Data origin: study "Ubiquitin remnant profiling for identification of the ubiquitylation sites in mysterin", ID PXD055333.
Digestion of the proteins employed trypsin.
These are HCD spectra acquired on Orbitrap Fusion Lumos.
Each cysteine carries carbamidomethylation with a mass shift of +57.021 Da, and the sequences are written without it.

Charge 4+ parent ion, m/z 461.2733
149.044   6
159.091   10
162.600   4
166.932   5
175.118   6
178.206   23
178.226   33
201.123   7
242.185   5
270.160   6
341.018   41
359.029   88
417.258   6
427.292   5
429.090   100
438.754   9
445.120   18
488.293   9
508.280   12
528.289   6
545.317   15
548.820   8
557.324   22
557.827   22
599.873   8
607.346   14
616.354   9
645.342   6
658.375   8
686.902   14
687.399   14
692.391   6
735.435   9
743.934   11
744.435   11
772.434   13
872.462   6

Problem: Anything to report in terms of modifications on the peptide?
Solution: Yes, record a diglycine remnant of ubiquitin on K13.

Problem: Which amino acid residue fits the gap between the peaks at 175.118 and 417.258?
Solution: Gap 242.140: lysine (K) with a diglycine remnant of ubiquitin, residue mass 242.138.

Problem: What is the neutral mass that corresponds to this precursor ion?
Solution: It is 1841.064 Da, since (m/z − 1.00728) × 4 gives that value.

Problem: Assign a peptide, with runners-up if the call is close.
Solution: LKDLYIRPNIAQK[GG]R [secure, 99%]

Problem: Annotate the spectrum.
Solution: {"y1": 175.118, "b2": 242.185, "y2": 417.258, "y3-NH3": 528.289, "y3": 545.317, "y8++": 548.820, "b9++": 557.324, "b9++ isotope": 557.827, "y4": 616.354, "y10++": 686.902, "y10++ isotope": 687.399}

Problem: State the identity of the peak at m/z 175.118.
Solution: That peak, m/z 175.118, is y1: the last residue (R), charge 1+.